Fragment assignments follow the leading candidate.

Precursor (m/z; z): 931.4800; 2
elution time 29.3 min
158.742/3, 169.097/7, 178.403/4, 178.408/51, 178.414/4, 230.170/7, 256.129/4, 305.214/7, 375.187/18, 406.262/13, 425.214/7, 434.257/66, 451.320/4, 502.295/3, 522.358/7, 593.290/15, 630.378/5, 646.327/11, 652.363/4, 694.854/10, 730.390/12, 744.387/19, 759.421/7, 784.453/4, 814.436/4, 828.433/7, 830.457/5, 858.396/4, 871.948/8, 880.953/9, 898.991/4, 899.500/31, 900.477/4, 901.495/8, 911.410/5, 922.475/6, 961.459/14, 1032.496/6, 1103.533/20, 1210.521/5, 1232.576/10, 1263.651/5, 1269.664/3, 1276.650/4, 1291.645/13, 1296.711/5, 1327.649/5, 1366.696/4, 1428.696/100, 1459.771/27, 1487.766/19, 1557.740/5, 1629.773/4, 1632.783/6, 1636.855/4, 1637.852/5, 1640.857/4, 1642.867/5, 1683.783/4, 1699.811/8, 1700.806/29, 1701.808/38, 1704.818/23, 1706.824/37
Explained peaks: no ion series assigned
Peptide: unidentified
Neutral mass: 1860.945 Da

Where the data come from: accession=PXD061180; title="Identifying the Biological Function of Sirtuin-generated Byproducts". Material from Homo sapiens was analysed. Sample conditions: strain: HCT116; material: cell lysate; extract: soluble fraction after 48-58 °C heat gradient; multiplexed treatments: water control, O-acetyl-ADP-ribose, ADP-ribose, nicotinamide, NAD, AMP (1 mM each). Proteolysis: trypsin. Spectra were acquired by HCD fragmentation; the instrument was Orbitrap Fusion Lumos.